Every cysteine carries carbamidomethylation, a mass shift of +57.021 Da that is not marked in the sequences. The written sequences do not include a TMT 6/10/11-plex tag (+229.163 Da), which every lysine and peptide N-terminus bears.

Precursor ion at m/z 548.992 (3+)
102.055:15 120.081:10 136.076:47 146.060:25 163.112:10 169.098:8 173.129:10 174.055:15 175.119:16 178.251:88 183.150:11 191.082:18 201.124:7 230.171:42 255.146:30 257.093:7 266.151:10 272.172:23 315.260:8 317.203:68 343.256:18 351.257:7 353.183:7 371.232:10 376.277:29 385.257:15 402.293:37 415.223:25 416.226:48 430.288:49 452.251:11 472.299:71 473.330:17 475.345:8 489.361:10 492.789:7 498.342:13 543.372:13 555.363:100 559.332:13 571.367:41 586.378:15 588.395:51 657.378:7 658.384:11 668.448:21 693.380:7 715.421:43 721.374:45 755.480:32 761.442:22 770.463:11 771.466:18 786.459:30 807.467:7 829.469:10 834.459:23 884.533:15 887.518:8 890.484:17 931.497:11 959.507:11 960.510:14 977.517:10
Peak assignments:
m/z 175.119: y1
m/z 272.172: y2
m/z 385.257: y3
m/z 498.342: y4
m/z 555.363: y5
m/z 668.448: y6
m/z 755.480: y7
m/z 343.256: b1
m/z 472.299: b2
m/z 571.367: b3
m/z 761.442: b4
m/z 890.484: b5
m/z 977.517: b6
m/z 255.146: y2-NH3
m/z 959.507: b6-H2O
m/z 315.260: a1
m/z 543.372: a3
m/z 371.232: internal SLGI
m/z 102.055: imm(E)
m/z 230.171: intact tag
Peptide call: LEVW(kyn)ESLGIIPR (confidence 90%)
Monoisotopic mass: 1643.9449 Da
Bonds covered: 11 of 11
Species: Desulfitobacterium hafniense
Residues whose order the peaks leave open: none

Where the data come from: The sample comes from Desulfitobacterium hafniense DCB-2. enzyme=trypsin. The fragmentation method was HCD, and the measurements were made on Orbitrap Fusion Lumos.